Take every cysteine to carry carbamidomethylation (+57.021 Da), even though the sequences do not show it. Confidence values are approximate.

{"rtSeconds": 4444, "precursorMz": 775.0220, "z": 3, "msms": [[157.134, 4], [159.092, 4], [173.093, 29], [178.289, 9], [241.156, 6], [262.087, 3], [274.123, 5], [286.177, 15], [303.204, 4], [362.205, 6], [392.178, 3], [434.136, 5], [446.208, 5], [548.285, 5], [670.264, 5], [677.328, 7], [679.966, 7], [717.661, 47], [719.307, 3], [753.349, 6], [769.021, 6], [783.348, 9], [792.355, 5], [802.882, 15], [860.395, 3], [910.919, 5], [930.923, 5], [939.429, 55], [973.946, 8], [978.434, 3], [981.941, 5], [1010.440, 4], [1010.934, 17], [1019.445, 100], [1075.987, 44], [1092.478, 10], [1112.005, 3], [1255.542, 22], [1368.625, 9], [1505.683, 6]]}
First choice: TAICGTDVHIYNWDEWSQK (confident, 99%)
Modified residues: only the fixed ones
Theoretical neutral mass: 2322.0375 Da
Source protein: L-threonine 3-dehydrogenase (tdh, Q8XEJ1)
Residues: 35-53
Organism: Escherichia coli
Neutral mass: 2322.044 Da
Order taken from the database: T1-A2, S17-K19
Fragment annotation:
y3	362.205
y4	548.285
y5	677.328
y6	792.355
y7	978.434
y8	1092.478
y9	1255.542
y10	1368.625
y11	1505.683
y11 2+	753.349
y12 2+	802.882
y13 2+	860.395
y14 2+	910.919
y15 2+	939.429
y16 2+	1019.445
y16 3+	679.966
y17 2+	1075.987
y17 3+	717.661
b2	173.093
b3	286.177
b4	446.208
b7	719.307
y15-NH3 2+	930.923
y16-H2O 2+	1010.440
y16-NH3 2+	1010.934
precursor-H2O 3+	769.021
IC internal	274.123
CGTD internal	434.136
immonium W	159.092

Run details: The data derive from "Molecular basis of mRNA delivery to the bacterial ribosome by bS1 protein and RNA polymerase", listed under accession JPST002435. Species: Escherichia coli. Experimental condition: fraction: peptide SEC fraction 10. For digestion, trypsin was used. The instrument in this experiment was Orbitrap Fusion Lumos; ions were fragmented by HCD.